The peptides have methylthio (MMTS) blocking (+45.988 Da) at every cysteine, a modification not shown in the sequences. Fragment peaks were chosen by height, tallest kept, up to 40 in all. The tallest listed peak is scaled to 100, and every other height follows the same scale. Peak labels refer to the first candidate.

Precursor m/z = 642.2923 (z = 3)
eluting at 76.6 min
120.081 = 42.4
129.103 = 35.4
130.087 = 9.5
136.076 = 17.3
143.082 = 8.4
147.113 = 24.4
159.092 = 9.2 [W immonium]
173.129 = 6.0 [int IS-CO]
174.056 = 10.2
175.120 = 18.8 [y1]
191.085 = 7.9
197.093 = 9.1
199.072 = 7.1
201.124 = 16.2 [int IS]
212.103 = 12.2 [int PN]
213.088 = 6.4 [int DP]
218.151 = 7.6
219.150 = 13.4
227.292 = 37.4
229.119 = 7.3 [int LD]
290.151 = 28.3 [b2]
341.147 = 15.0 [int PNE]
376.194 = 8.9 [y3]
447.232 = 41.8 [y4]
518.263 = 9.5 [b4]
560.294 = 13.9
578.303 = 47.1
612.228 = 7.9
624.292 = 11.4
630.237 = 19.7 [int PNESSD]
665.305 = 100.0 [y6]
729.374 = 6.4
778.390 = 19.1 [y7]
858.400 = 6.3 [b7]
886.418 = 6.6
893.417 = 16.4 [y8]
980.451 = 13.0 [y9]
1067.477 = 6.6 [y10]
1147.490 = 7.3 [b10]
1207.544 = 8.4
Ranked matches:
- VW[Trp->Kynurenin]LDPNESSDISMANSR (90%)
PTMs: oxidation to kynurenine on W2
Molecular formula: C79H125N23O31S
Backbone bonds with an ion: 10 of 16
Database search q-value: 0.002
Measured neutral mass: 1923.855 Da
Stretches of unproven order: V1-W2, L3-D4, P5-E7, S12-M13, N15-S16

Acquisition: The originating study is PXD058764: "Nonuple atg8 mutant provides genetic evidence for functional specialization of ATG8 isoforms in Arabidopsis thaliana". Organism of origin: Arabidopsis thaliana. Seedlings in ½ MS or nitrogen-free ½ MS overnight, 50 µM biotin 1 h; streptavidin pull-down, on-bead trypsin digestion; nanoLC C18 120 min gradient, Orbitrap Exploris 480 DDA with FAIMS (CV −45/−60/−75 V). Conditions of this sample: strain: Col-0; material: seedlings, 7-day-old; extract: streptavidin pull-down of biotinylated proteins, on-bead trypsin digest. The enzyme used for digestion was trypsin. These are HCD spectra acquired on Orbitrap Exploris 480.